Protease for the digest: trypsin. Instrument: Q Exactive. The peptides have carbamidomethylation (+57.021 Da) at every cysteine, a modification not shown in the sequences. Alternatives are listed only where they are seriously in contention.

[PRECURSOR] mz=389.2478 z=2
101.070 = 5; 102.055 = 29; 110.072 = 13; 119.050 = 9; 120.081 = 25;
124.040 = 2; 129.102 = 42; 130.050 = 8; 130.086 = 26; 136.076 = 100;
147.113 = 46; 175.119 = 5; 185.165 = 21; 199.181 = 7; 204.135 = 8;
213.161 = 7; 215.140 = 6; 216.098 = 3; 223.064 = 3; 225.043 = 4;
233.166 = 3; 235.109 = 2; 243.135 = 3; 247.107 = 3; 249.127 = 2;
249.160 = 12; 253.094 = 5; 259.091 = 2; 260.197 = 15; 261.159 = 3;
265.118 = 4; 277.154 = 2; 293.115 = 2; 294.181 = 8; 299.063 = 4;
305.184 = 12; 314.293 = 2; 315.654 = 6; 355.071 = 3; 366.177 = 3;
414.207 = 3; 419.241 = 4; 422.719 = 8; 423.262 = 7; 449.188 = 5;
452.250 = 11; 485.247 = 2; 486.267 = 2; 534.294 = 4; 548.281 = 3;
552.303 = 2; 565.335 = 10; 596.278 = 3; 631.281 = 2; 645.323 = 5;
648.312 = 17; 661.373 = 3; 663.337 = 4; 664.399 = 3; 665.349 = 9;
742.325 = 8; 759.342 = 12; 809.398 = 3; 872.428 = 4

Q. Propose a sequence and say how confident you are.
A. IVIFTGK (very high, 99%)

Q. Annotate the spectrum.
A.
147.113  y1
204.135  y2
305.184  y3
452.250  y4
565.335  y5
664.399  y6
213.161  b2
129.102  y1-18
130.086  y1-17
185.165  a2
120.081  Imm-F